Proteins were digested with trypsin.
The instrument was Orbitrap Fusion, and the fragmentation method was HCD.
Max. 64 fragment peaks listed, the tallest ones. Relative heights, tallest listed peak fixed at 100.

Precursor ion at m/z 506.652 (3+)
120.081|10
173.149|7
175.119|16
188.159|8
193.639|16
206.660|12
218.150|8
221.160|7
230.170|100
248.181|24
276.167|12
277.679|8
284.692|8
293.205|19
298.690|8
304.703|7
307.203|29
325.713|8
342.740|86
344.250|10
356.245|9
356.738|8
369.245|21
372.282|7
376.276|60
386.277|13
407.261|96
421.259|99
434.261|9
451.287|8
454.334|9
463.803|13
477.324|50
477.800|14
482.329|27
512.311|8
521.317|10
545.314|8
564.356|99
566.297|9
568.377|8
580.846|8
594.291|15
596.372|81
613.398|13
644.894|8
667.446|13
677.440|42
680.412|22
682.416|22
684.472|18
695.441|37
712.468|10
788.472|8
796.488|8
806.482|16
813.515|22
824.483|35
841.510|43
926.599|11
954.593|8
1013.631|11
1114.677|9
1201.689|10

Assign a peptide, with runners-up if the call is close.
[TMT6plex]-RINVELSTK[TMT6plex] (99%)

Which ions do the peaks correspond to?
193.64 = b1++ | 230.17 = cleaved tag | 298.69 = b3-NH3++ | 307.20 = b3++ | 356.74 = b4++ | 376.28 = y1 | 421.26 = b5++ | 477.32 = y2 | 477.80 = b6++ | 482.33 = b2-NH3 | 512.31 = b7-H2O++ | 521.32 = b7++ | 564.36 = y3 | 596.37 = b3-NH3 | 613.40 = b3 | 677.44 = y4 | 684.47 = a4 | 695.44 = b4-NH3 | 712.47 = b4 | 788.47 = y5-H2O | 806.48 = y5 | 813.52 = a5 | 824.48 = b5-NH3 | 841.51 = b5 | 926.60 = a6 | 954.59 = b6 | 1114.68 = y8-H2O